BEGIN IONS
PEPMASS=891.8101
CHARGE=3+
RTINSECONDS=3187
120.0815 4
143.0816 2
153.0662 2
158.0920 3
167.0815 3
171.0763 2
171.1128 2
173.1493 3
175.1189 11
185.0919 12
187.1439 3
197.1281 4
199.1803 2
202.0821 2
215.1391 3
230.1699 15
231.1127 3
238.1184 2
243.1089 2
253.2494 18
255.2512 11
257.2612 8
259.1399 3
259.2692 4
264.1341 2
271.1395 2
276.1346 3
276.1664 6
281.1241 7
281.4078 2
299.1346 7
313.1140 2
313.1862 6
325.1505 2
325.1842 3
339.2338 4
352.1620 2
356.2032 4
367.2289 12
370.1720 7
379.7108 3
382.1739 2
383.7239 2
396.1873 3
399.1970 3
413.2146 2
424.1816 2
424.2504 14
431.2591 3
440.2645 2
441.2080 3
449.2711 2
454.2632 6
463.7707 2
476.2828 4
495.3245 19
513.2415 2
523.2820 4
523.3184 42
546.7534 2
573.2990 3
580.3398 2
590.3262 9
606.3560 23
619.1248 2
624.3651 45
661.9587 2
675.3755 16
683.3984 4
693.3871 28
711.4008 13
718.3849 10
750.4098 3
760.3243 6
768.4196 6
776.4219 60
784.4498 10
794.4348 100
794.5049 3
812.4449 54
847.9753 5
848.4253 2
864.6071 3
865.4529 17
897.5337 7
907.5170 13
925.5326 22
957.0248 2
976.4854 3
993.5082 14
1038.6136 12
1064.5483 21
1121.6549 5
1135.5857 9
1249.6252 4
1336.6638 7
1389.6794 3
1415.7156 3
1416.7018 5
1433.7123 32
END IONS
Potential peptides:
  [TMT6plex]-HGVTSTILTTPSNAAQFQNSITR: 99%
Modifications: a TMT 6/10/11-plex tag on the N-terminus | Monoisotopic mass: 2672.4085 Da | Mass error: -0.0 ppm | Cleavages seen: 20 of 22 | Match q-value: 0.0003 | Precursor neutral mass: 2672.408 Da | Residues whose order the peaks leave open: S20-I21
Peak identities: 794.4348: b6-H2O+, 812.4449: b6+, 624.3651: b4+, 523.3184: b3+, 1433.7123: y13+, 693.3871: b5-H2O+, 606.3560: b4-H2O+, 925.5326: b7+, 1064.5483: y9+, 495.3245: a3+, 865.4529: y7+, 230.1699: intact tag, 424.2504: b2+, 993.5082: y8+, 711.4008: b5+, 907.5170: b7-H2O+, 185.0919: internal-PS, 1038.6136: b8+, 367.2289: b1+, 175.1189: y1+, 784.4498: a6+, 718.3849: y6+, 1135.5857: y10+, 590.3262: y5+, 897.5337: a7+, 299.1346: internal-PSN, 281.1241: internal-PSN-H2O, 370.1720: internal-PSNA, 1336.6638: y12+, 276.1664: y2+, 454.2632: b7-H2O++, 1121.6549: b9-H2O+, 339.2338: a1+, 356.2032: b5++, 476.2828: y4+, 197.1281: internal-TI-H2O, 1249.6252: y11+, 120.0815: F immonium, 276.1346: internal-QF, 167.0815: internal-PS-H2O, 259.1399: y2-NH3+, 215.1391: internal-TI, 187.1439: internal-TI-CO, 976.4854: y8-NH3+, 441.2080: internal-PSNAA, 158.0920: y1-NH3+, 573.2990: y5-NH3+, 848.4253: y7-NH3+, 143.0816: internal-AA, 202.0821: internal-SN, 243.1089: internal-QN, 271.1395: internal-AAQ

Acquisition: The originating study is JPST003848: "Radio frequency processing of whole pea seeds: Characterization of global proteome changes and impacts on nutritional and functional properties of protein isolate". The sample under study is from Lathyrus oleraceus subsp. oleraceus. Experimental condition: material: seed protein isolate. The sample was digested using trypsin. Instrument used: Q Exactive.